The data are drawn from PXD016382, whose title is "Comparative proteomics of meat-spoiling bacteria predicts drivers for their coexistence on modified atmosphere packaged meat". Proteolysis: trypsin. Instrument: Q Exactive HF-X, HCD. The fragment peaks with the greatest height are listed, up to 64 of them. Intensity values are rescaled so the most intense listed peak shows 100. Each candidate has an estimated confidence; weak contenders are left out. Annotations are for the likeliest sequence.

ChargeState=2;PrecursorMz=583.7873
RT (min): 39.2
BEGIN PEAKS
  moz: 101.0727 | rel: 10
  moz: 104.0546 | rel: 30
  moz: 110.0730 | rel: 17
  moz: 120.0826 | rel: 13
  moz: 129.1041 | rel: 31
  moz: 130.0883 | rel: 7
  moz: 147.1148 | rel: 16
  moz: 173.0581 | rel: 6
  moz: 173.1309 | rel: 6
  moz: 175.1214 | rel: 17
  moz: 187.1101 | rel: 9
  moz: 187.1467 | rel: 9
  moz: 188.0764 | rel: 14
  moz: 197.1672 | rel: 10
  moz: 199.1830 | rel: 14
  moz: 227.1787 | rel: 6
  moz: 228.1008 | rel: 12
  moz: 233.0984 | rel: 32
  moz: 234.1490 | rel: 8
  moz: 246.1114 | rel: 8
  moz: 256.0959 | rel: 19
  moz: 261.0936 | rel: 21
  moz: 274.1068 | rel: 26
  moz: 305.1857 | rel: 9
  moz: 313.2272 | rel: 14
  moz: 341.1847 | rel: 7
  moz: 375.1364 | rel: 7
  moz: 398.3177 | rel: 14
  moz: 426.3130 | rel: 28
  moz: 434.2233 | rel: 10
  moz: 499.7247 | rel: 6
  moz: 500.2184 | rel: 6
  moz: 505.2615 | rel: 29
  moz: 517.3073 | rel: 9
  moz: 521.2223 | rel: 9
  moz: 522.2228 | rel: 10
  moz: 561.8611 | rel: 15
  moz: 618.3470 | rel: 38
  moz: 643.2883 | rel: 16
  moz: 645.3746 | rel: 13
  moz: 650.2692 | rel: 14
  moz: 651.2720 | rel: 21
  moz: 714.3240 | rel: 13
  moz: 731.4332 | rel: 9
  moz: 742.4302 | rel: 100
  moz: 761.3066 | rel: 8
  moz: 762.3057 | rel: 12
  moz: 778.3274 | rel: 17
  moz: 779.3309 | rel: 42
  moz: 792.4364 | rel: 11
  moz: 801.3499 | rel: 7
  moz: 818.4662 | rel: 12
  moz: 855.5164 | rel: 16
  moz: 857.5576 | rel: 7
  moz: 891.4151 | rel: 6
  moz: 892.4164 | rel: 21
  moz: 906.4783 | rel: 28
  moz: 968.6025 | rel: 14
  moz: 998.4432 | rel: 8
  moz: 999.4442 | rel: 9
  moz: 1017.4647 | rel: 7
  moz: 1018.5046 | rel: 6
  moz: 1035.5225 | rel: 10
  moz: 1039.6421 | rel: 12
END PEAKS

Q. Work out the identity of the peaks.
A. y1 +K = 147.11, y4 +EQL = 517.31, y6 +FQ = 792.44, y7 +N = 906.48, y8 +E = 1035.52, b2 +ME = 261.09, b3 +N = 375.14, b5 +FQ = 650.27, y1-H2O = 129.10, y1-NH3 = 130.09, y8-NH3 = 1018.50, b6-H2O = 761.31, a2 = 233.10, imm. Q = 101.07, imm. M = 104.05, imm. F = 120.08

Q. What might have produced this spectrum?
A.
1. MENFQEQLK - high
Probably co-isolated: RNQEDASQSILAMQR (3+), giving y1 = 175.12, y3 = 434.22, y4 = 505.26, y5 = 618.35, b5 = 643.29, b6 = 714.32, y6 = 731.43, y7 = 818.47